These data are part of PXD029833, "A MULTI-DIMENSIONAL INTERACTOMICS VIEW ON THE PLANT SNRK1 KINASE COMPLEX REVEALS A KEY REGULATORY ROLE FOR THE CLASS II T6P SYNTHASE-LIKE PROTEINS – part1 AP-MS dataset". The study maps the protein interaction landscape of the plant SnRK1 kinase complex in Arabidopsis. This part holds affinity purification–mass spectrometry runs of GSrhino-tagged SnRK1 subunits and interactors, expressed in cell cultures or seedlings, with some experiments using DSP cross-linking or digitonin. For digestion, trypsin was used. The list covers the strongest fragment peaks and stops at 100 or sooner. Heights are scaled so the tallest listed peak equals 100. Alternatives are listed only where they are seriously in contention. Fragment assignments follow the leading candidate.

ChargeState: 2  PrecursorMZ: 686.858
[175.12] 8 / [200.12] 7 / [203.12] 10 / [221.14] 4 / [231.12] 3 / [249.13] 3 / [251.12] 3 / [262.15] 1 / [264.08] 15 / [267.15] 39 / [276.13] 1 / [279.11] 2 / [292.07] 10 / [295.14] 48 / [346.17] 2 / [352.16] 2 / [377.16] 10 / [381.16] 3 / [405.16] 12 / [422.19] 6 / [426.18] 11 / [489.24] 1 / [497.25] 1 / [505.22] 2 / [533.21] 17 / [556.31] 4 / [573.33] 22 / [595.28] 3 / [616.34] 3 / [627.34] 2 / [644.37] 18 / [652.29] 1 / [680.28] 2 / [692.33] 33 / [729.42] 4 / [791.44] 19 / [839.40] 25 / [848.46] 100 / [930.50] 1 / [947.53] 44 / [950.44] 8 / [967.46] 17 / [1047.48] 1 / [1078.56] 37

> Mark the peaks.
y1 +R at 175.12, y2 +S at 262.15, y5 +PLT at 573.33, y6 +A at 644.37, y7 +F at 791.44, y8 +G at 848.46, y9 +V at 947.53, y10 +M at 1078.56, b2 +FF at 295.14, b3 +M at 426.18, y3-17 at 346.17, y5-17 at 556.31, y9-17 at 930.50, a2 at 267.15, internal MV-28 at 203.12, internal MV at 231.12, internal FM-28 at 251.12, internal GFA at 276.13, internal FM at 279.11

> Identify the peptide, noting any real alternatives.
FFMVGFAPLTSR
Probability: 99%

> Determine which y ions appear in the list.
y1, y2, y5, y6, y7, y8, y9 and y10.

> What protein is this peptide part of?
Tubulin beta-4 chain (TUBB4, P24636), residues 265 to 276; number of other genes with the same peptide: 15.